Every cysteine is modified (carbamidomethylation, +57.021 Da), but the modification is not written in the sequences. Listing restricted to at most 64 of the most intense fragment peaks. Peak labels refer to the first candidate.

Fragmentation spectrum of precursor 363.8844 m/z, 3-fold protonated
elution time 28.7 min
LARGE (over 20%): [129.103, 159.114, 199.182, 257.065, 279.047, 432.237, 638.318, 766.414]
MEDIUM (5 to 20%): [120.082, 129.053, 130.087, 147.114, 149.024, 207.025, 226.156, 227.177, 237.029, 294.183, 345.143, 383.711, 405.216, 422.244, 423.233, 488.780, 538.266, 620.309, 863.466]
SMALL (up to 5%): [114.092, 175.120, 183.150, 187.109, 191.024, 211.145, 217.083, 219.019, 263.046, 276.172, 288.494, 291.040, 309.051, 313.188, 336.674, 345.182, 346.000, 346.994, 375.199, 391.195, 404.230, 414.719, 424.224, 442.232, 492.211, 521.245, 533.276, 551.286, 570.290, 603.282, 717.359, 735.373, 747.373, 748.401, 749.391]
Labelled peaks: y7++ = 432.237; y5+ = 638.318; a2+ = 199.182; y1-H2O+ = 129.103; y6+ = 766.414; int(PK) = 226.156; y6++ = 383.711; y7-H2O++ = 423.233; b2+ = 227.177; y2+ = 294.183; y8++ = 488.780; int(SEQ) = 345.143; y1+ = 147.114; Imm-F = 120.082; y1-NH3+ = 130.087; y5-H2O+ = 620.309; y7+ = 863.466; y3-NH3+ = 405.216; y3+ = 422.244; y3-H2O+ = 404.230; y4+ = 551.286; int(PKSEQF) = 717.359; y6-NH3++ = 375.199; y6-NH3+ = 749.391; y6-H2O+ = 748.401; int(SEQF) = 492.211; int(PKSEQ) = 570.290; y2-H2O+ = 276.172; int(LP-CO) = 183.150; int(SE) = 217.083; y7+++ = 288.494; int(PKS) = 313.188; int(PKSE) = 442.232; y4-H2O+ = 533.276; int(KSE) = 345.182; int(LP) = 211.145
Putative peptide: ILPKSEQFK [99%]
Mods: none | Theoretical neutral mass: 1088.6230 Da | Error: +7.7 ppm | Bond coverage: 8 of 8 | Measured neutral mass: 1088.631 Da

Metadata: The material is from Homo sapiens. Digestion of the proteins employed trypsin. Method used for fragmentation: HCD.